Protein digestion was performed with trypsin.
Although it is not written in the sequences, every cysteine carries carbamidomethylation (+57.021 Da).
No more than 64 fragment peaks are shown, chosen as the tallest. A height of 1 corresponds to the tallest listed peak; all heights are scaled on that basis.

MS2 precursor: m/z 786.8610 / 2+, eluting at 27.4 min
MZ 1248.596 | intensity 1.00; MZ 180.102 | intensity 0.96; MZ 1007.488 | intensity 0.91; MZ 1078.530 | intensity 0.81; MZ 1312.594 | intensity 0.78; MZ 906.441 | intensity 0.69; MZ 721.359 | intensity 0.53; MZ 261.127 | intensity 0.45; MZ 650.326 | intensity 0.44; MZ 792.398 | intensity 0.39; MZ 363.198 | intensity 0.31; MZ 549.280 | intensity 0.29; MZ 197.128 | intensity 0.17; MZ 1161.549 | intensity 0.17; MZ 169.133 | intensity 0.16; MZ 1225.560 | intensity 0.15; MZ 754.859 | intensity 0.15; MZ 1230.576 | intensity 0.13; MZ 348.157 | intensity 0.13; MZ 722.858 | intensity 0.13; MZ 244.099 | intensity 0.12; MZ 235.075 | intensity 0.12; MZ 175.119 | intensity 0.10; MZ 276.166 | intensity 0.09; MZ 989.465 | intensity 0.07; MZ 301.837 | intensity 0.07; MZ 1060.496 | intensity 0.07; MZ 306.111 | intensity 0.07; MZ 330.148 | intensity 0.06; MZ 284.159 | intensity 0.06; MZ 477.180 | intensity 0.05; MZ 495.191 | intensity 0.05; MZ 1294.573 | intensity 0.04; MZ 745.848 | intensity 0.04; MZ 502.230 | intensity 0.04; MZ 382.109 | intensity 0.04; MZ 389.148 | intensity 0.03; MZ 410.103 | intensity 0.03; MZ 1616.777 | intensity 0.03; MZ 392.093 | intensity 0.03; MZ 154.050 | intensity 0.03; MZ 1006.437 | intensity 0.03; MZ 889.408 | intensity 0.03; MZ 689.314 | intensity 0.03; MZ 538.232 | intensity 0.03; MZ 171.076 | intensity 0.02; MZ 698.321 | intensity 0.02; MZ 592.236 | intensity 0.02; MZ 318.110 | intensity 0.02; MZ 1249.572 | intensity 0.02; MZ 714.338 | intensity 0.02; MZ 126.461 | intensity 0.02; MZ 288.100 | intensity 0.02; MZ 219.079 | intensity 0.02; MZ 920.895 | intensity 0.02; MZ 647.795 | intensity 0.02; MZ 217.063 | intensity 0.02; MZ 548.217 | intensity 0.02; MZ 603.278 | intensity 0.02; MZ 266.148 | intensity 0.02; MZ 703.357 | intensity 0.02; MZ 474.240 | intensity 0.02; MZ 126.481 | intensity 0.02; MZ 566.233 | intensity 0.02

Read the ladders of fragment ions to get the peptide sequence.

The precursor sits at m/z 786.8610 with charge 2+, so the neutral mass is 1571.707 Da.

y ladder (C-terminus first), start = water + proton (19.018):
y1 175.119: +156.101 = R
y2 276.166: +101.047 = T
y3 363.198: +87.032 = S
y4 549.280: +186.082 = W
y5 650.326: +101.046 = T
y6 721.359: +71.033 = A
y7 792.398: +71.039 = A
y8 906.441: +114.043 = N
y9 1007.488: +101.047 = T
y10 1078.530: +71.042 = A
y11 1225.560: +147.030 = M(+15.99)
y12 1312.594: +87.034 = S
Subtract the last y ion from the whole peptide (MH+): 260.12 = a gap (could be L/I + M(+15.99), or P + Y, in either order)

Series: b; read from: N-terminus; start: a proton (1.007):
b2 261.127: +260.120 = a gap (could be L/I + M(+15.99), or P + Y, in either order)
b3 348.157: +87.030 = S
b4 495.191: +147.034 = M(+15.99)
b5 566.233: +71.042 = A

Putting the steps together: (260.120 Da)SM(+15.99)ATNAATWSTR. This is not a full sequence.

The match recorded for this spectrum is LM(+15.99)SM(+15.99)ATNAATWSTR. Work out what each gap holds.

260.120: LM(+15.99), 260.119 by calculation
Total: 1571.707 Da calculated, 1571.707 Da from the precursor.

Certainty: 0.99
Assigned peaks:
* 1248.596 = y12-CH4SO
* 1007.488 = y9
* 1078.530 = y10
* 1312.594 = y12
* 906.441 = y8
* 721.359 = y6
* 261.127 = b2
* 650.326 = y5
* 792.398 = y7
* 363.198 = y3
* 549.280 = y4
* 197.128 = b2-CH4SO
* 1225.560 = y11
* 754.859 = precursor-CH4SO^2
* 348.157 = b3
* 235.075 = internal M(+15.99)S
* 175.119 = y1
* 276.166 = y2
* 306.111 = internal SM(+15.99)A
* 330.148 = b3-H2O
* 284.159 = b3-CH4SO
* 477.180 = b4-H2O
* 495.191 = b4
* 1294.573 = y12-H2O
* 502.230 = b5-CH4SO
* 382.109 = internal M(+15.99)SM(+15.99)
* 1006.437 = b10-H2O
* 889.408 = y8-NH3
* 538.232 = a5
* 288.100 = internal SM(+15.99)A-H2O
* 219.079 = internal M(+15.99)A
* 647.795 = y12-H2O^2
* 217.063 = internal M(+15.99)S-H2O
* 548.217 = b5-H2O
* 603.278 = b6-CH4SO
* 703.357 = y6-H2O
* 566.233 = b5